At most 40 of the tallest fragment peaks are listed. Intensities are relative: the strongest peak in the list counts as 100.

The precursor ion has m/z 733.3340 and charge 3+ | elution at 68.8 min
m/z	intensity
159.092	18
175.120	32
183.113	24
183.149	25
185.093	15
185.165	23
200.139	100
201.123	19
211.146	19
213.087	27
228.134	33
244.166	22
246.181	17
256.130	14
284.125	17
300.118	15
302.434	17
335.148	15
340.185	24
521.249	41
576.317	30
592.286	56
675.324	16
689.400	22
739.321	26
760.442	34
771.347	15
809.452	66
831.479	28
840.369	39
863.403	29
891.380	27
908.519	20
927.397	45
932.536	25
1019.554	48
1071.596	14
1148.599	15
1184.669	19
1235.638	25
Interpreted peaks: 175.120 = y1 | 200.139 = a2 | 228.134 = b2 | 335.148 = y2 | 340.185 = internal-PIE | 521.249 = y4 | 592.286 = y5 | 675.324 = y6-64 | 739.321 = y6 | 840.369 = y7 | 863.403 = y8-64 | 927.397 = y8
Potential peptides:
1. NLPIENTTDC(cam)LSTM(ox)ASVC(cam)R 90%
PTMs: carbamidomethylation on C10, oxidation on M14 and carbamidomethylation on C18; Bond coverage: 8 of 18; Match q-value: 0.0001; Source protein: CYFIP-related Rac1 interactor B (CYRIB, Q9NUQ9); Location: 214-232; Precursor neutral mass: 2196.980 Da

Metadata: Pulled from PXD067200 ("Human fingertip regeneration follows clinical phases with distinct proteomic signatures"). Source species: Homo sapiens. Digest: trypsin. The spectra were recorded on Q Exactive HF.